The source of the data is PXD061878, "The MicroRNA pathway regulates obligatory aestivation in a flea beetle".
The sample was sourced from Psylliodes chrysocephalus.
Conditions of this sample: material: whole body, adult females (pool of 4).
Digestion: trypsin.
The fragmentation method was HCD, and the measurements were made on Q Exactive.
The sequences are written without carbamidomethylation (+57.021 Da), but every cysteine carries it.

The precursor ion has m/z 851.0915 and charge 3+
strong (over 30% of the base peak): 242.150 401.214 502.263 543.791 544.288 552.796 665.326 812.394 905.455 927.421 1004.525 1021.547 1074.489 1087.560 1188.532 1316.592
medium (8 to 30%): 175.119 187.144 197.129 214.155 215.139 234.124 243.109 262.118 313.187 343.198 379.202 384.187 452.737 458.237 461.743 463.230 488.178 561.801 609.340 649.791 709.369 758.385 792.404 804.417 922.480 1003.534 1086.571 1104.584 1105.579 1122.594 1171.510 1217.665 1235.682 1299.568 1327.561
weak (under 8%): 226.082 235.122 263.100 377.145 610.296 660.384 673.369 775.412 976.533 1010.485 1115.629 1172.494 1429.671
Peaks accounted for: y1+ 175.119, y3+ 401.214, y4+ 502.263, y5+ 665.326, y6+ 812.394, y7+ 927.421, y8+ 1074.489, y9+ 1188.532, y10+ 1316.592, y11+ 1429.671, b2+ 242.150, b3+ 313.187, b6+ 660.384, b7+ 775.412, b8+ 922.480, b8++ 461.743, b9+ 1021.547, b10+ 1122.594, b10++ 561.801, b11+ 1235.682, y3-NH3+ 384.187, y9-NH3+ 1171.510, y10-NH3+ 1299.568, y10-H2O++ 649.791, b7-NH3+ 758.385, b7-H2O++ 379.202, b8-NH3+ 905.455, b8-H2O++ 452.737, b9-H2O+ 1003.534, b9-NH3+ 1004.525, b10-H2O+ 1104.584, b10-H2O++ 552.796, b11-H2O+ 1217.665, b11-H2O++ 609.340, b12-H2O++ 673.369, b14-NH3++ 804.417, a2+ 214.155, internal TL-CO 187.144, internal TL-H2O 197.129, internal TL 215.139, internal NF-CO 234.124, internal QN 243.109, internal NF 262.118, internal DF 263.100, internal TLQ 343.198, internal NFD 377.145, internal PHLD 463.230, internal PHLDF 610.296, internal PHLDFV 709.369, b10-H2O+ 13C 1105.579
Ranked matches:
#1 QLAPHLDFVTLQNFDFYTPER - near certain, 99%
Modified residues: none
Formula: C119H171N29O34
Calculated monoisotopic mass: 2550.2543 Da
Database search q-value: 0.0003
Source protein: GH18 domain-containing protein (PSYICH_LOCUS14918, A0A9P0D5I4)
Organism: Psylliodes chrysocephalus
Measured neutral mass: 2550.253 Da
Order not fixed by the main ion series: Q1-L2, P4-L6, P19-E20